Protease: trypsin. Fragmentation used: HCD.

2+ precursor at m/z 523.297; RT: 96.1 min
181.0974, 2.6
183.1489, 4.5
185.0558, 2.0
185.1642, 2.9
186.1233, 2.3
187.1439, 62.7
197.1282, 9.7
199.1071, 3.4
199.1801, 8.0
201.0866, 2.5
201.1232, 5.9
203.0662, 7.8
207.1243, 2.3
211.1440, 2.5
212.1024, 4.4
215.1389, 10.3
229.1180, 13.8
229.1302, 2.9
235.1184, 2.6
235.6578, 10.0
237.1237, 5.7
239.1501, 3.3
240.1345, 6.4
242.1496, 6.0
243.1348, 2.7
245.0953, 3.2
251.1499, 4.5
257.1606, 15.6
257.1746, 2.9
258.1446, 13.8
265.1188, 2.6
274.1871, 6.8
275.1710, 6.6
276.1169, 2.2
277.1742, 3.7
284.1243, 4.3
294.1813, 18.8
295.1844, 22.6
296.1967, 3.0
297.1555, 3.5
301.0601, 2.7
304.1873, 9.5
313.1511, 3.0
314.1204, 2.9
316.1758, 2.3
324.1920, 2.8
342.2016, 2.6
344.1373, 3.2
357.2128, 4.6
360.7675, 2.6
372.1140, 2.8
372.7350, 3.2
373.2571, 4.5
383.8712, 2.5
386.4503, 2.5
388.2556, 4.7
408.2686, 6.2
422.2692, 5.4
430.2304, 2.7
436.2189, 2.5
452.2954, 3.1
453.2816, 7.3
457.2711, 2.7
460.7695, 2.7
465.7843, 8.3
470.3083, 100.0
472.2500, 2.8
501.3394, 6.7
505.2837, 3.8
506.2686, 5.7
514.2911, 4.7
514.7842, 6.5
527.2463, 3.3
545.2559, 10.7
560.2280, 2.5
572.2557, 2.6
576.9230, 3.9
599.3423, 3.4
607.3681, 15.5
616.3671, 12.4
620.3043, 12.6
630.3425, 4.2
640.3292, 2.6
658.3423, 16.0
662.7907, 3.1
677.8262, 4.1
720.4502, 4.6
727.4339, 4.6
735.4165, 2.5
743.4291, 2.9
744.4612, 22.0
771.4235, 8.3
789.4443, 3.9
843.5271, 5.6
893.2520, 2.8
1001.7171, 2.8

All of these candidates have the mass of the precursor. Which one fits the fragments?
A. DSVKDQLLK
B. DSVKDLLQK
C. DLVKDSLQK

Best fit: B
b and y ions with a match: 10 for A, 14 for B and 6 for C.

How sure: 0.99
Fragment matches: {"b2-H2O": 185.0558, "b2": 203.0662, "y2-H2O": 257.1606, "y2-NH3": 258.1446, "y2": 275.1710, "b3-H2O": 284.1243, "int(DLL)": 342.2016, "int(KDL)": 357.2128, "y6++": 372.7350, "y3": 388.2556, "y7++": 422.2692, "b4": 430.2304, "y8-NH3++": 457.2711, "y8++": 465.7843, "y4": 501.3394, "precursor-H2O++": 514.2911, "precursor-NH3++": 514.7842, "b5-H2O": 527.2463, "b5": 545.2559, "y5-NH3": 599.3423, "y5": 616.3671, "a6": 630.3425, "b6-H2O": 640.3292, "b6": 658.3423, "y6-NH3": 727.4339, "a7": 743.4291, "y6": 744.4612, "b7": 771.4235, "y7": 843.5271}